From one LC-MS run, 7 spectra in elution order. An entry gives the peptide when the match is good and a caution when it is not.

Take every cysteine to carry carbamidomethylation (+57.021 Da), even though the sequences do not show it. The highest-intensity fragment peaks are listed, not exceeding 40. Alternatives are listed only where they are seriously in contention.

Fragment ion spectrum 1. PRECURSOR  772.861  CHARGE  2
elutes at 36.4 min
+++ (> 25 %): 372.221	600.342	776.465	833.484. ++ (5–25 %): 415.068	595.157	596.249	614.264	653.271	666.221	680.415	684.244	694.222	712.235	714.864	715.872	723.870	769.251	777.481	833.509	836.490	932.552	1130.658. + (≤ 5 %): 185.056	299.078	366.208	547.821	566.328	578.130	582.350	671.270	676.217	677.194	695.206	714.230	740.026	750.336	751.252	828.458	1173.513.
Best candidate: CSS[Phospho]PTVGPPPLPQK (confidence 90%) / CS[Phospho]SPTVGPPPLPQK (confidence 5%)
Matched peaks (top candidate): 372.221 y3; 415.068 b3; 582.350 y5; 595.157 b5-H2O; 600.342 y12-H3PO4^2+; 614.264 b6-H3PO4; 671.270 b7-H3PO4; 684.244 a6; 694.222 b6-H2O; 712.235 b6; 723.870 precursor-H3PO4^2+; 751.252 b7-H2O; 769.251 b7; 776.465 y7; 833.484 y8; 932.552 y9; 1130.658 y11; 1173.513 b11

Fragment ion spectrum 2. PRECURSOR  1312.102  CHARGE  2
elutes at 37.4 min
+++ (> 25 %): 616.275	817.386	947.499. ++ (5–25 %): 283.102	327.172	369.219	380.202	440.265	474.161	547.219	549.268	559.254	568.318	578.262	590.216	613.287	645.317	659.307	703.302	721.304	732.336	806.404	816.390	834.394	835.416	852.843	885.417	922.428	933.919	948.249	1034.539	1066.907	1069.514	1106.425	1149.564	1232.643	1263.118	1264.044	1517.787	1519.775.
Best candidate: LSGSSYGSISS[Phospho]PTSPTSPGPQQAPPR (confidence 40%) / LSGSSYGS[Phospho]ISSPTSPTSPGPQQAPPR (confidence 20%) / LSGS[Phospho]SYGSISSPTSPTSPGPQQAPPR (confidence 5%) / LSGSSYGSIS[Phospho]SPTSPTSPGPQQAPPR (confidence 5%)
Matched peaks (top candidate): 327.172 b4-H2O; 369.219 y3; 440.265 y4; 568.318 y5; 721.304 b8-H2O; 834.394 b9-H2O; 947.499 y9; 1034.539 y10; 1106.425 b11; 1232.643 y12; 1263.118 precursor-H3PO4^2+; 1517.787 y15

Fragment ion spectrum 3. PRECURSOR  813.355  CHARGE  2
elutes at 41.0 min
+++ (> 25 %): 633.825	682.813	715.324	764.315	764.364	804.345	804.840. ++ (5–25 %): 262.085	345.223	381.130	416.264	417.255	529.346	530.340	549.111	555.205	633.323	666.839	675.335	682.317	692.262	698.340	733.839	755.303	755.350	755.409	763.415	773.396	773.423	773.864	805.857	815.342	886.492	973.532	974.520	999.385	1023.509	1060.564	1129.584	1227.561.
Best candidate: CTHS[Phospho]SSIEDLALGR (confidence 95%)
Matched peaks: 262.085 b2; 345.223 y3; 381.130 b3-H2O; 416.264 y4; 529.346 y5; 633.825 y12-H3PO4^2+; 682.813 y12^2+; 755.409 y7-H2O; 764.364 precursor-H3PO4^2+; 804.345 precursor-H2O^2+; 804.840 precursor-NH3^2+; 886.492 y8; 973.532 y9; 999.385 b9-H3PO4; 1060.564 y10; 1129.584 y11-H3PO4; 1227.561 y11

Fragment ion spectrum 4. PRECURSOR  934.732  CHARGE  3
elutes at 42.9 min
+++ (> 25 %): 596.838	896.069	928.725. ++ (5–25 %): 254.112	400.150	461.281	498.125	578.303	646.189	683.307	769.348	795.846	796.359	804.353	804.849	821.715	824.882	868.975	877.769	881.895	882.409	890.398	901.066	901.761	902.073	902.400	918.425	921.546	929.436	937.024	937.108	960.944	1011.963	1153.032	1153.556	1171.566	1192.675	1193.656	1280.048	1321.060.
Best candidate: ENSS[Phospho]PSVTSANLDHTKPCWYWDK (confidence 75%) / ENS[Phospho]SPSVTSANLDHTKPCWYWDK (confidence 15%)
Matched peaks (top candidate): 400.150 b4-H3PO4; 498.125 b4; 683.307 b7-H3PO4; 824.882 y12^2+; 881.895 y13^2+; 902.073 precursor-H3PO4^3+; 902.400 precursor-H3PO4^3+ isotope; 928.725 precursor-H2O^3+; 960.944 y15^2+; 1153.032 y19^2+; 1280.048 y21^2+

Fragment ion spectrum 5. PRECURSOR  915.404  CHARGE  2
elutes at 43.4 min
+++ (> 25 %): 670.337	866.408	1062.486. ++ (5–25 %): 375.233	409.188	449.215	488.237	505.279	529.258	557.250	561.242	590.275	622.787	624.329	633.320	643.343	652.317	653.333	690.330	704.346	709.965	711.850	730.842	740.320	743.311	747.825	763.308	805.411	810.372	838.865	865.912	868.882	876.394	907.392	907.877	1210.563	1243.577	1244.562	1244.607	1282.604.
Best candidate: LGTSES[Phospho]LPCTAEELSR (confidence 95%)
Matched peaks: 375.233 y3; 488.237 b5; 557.250 b6-H3PO4; 633.320 y5; 670.337 b7-H3PO4; 704.346 y6; 730.842 y13-H3PO4^2+; 805.411 y7; 866.408 precursor-H3PO4^2+; 1062.486 y9; 1244.607 y11-H3PO4

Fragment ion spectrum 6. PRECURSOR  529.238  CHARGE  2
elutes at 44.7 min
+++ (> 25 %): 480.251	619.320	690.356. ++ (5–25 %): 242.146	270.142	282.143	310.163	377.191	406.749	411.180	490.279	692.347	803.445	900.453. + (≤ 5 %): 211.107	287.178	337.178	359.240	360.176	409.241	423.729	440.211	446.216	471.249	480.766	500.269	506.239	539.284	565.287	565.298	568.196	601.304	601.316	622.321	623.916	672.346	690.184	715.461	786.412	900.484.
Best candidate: SS[Phospho]LAELMAR (confidence 55%) / S[Phospho]SLAELMAR (confidence 45%)
Matched peaks (top candidate): 270.142 b3-H3PO4; 310.163 y5^2+; 377.191 y3; 480.251 precursor-H3PO4^2+; 490.279 y4; 568.196 b5; 601.316 y5-H2O; 619.320 y5; 672.346 y6-H2O; 690.356 y6; 786.412 y7-NH3; 803.445 y7

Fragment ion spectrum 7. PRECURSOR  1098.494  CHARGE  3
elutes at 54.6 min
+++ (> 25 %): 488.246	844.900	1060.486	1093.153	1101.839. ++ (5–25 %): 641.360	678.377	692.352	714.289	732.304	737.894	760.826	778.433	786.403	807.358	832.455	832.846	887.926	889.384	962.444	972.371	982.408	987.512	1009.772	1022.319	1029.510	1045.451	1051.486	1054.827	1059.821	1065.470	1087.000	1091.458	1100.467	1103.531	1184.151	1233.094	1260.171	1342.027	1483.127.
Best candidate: S[Phospho]QLQALHIGLDSSSIGSGPGDAEADDGFPESR (confidence 20%) / SQLQALHIGLDSSSIGS[Phospho]GPGDAEADDGFPESR (confidence 10%) / SQLQALHIGLDS[Phospho]SSIGSGPGDAEADDGFPESR (confidence 10%) / SQLQALHIGLDSSS[Phospho]IGSGPGDAEADDGFPESR (confidence 10%)
Matched peaks (top candidate): 488.246 y4; 807.358 y7; 887.926 b17^2+; 962.444 y29^3+

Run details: The sample under study is from Homo sapiens. Protease: trypsin. Tandem mass spectra were obtained on autoflex.